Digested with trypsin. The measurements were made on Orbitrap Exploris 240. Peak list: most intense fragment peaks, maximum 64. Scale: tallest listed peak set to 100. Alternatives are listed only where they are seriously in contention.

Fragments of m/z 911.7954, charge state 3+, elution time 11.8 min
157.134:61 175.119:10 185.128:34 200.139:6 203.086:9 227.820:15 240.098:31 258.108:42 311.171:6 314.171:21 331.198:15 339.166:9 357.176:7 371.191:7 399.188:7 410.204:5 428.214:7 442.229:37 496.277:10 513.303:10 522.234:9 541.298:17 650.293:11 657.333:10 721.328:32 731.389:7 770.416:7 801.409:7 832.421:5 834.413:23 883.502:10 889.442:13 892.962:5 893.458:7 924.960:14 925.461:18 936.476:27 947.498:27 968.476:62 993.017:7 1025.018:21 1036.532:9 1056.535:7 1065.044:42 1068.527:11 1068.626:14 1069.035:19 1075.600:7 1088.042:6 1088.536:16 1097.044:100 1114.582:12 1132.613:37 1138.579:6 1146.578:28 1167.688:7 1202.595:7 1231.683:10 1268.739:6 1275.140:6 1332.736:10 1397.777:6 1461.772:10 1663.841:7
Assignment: AIEQVGSISANSDETVGKLIAQAM(ox)ER [99%]
Monoisotopic mass: 2732.3651 Da | Backbone bonds with an ion: 21 of 25 | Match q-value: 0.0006 | Order not fixed by the main ion series: A1-I2, S12-D13, A23-E25
Marked peaks: {"a2": 157.13, "y1": 175.12, "b2": 185.13, "internal-EQ-18": 240.10, "internal-EQ": 258.11, "b3": 314.17, "internal-EQV-18": 339.17, "internal-EQV": 357.18, "internal-IEQ": 371.19, "b4": 442.23, "a5": 513.30, "y4": 522.23, "b5": 541.30, "y5": 650.29, "y6-64": 657.33, "y6": 721.33, "y13^2": 731.39, "y7-64": 770.42, "y15^2": 832.42, "y7": 834.41, "y8-64": 883.50, "y16^2": 889.44, "y17-64^2": 892.96, "y17-64^2 13C": 893.46, "y17^2": 924.96, "y17^2 13C": 925.46, "y18-64^2": 936.48, "y8": 947.50, "y18^2": 968.48, "y19-64^2": 993.02, "y19^2": 1025.02, "y20-64^2": 1036.53, "y21-64^2": 1065.04, "y20^2": 1068.53, "y20^2 13C": 1069.04, "y9": 1075.60, "y21-18^2": 1088.04, "y21-17^2": 1088.54, "y21^2": 1097.04, "y22-64^2": 1114.58, "y10": 1132.61, "y22^2": 1146.58, "y11-64": 1167.69, "y11": 1231.68, "y12-64": 1268.74, "y24^2": 1275.14, "y12": 1332.74, "y13-64": 1397.78, "y13": 1461.77, "y15": 1663.84}